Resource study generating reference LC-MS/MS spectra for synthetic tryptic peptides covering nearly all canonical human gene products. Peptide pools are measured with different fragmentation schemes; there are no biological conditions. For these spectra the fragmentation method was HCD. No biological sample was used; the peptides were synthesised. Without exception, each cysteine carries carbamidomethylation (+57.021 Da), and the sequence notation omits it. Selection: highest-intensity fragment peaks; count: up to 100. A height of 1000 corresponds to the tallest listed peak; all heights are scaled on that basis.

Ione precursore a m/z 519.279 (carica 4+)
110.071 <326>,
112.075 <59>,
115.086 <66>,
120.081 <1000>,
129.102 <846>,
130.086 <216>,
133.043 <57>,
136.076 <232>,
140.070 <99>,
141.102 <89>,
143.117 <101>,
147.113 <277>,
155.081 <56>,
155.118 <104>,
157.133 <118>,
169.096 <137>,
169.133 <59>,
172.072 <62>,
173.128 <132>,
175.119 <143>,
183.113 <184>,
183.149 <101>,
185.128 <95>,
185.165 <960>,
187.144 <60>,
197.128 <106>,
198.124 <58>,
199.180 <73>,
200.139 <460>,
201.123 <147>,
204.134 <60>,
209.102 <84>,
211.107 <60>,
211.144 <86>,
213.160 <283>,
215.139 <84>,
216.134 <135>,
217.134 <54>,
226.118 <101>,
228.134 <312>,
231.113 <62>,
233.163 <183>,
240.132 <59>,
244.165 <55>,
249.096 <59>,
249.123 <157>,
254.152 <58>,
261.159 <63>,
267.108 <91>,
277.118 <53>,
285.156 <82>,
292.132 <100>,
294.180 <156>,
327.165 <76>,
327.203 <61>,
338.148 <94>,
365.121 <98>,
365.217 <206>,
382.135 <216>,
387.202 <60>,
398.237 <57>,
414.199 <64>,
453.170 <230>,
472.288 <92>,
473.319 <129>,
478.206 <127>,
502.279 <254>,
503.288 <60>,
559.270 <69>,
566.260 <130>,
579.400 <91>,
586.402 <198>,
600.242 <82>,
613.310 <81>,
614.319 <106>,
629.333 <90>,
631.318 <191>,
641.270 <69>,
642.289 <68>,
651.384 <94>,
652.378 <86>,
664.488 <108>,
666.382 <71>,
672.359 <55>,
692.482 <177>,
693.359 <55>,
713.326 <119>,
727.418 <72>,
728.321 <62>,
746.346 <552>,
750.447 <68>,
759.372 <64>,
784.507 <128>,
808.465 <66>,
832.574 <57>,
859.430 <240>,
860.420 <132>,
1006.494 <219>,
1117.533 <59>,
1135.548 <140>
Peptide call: VLNLSKNGIEFIDEHAFK, very strong, 99%
Elemental formula: C95H148N24O28; Monoisotopic mass: 2073.0895 Da; Backbone bonds with an ion: 11 of 17; Observed mass: 2073.087 Da; Stretches of unproven order: V1-L2, L4-I9
Ions assigned:
120.081	immonium F
185.165	a2
129.102	y1-H2O
746.346	y6
110.071	immonium H
213.160	b2
147.113	y1
502.279	y4
859.430	y7
453.170	int. DEHA
1006.494	y8
130.086	y1-NH3
382.135	int. DEH
365.217	y3
631.318	y5
183.113	y3²⁺
294.180	y2
1135.548	y9
338.148	int. EHA
285.156	int. NGI
613.310	y5-H2O
559.270	y9-H2O²⁺
808.465	b8-H2O
414.199	int. NGIE
327.203	b3
503.288	int. IEFI
1117.533	y9-H2O